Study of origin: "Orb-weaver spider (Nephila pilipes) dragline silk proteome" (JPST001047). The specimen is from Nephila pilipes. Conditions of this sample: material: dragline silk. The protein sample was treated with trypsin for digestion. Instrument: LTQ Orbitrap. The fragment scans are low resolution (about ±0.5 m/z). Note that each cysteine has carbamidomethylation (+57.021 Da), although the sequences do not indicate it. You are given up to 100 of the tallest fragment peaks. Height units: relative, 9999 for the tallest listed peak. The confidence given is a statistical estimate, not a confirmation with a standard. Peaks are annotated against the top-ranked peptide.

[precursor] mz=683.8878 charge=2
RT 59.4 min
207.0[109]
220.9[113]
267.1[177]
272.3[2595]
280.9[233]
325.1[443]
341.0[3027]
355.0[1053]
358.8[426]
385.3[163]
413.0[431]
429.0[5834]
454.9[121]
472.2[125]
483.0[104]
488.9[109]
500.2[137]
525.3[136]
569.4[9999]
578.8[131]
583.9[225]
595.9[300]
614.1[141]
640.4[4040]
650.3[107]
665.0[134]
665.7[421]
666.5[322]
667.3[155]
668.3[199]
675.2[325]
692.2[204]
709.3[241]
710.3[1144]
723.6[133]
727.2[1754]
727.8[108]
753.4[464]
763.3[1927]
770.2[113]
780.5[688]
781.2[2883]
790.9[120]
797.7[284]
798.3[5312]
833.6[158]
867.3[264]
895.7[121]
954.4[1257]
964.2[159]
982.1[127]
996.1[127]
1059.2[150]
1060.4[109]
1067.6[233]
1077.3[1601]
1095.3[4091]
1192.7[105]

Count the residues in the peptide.
Number of residues: 13.

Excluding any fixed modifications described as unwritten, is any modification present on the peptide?
No, nothing to report.

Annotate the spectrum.
y2 or a3 = 272.3, b4 = 413.0, y5 = 569.4, y11++ = 583.9, y6 = 640.4, b7-H2O = 709.3, b7-NH3 = 710.3, b7 = 727.2, y7 = 753.4, b8-NH3 = 781.2, b8 = 798.3, y9 = 954.4, b11-H2O = 1077.3, b11 = 1095.3

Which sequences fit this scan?
AEVISNLAPSIPR (0.99)

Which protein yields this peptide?
Major ampullate spidroin 3B variant 1 (MaSp3B1, A0A8X6QY90), residues 1071 to 1083.

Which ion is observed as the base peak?
m/z 569.4 is due to y5, that is, the last 5 residues (PSIPR), charge 1+.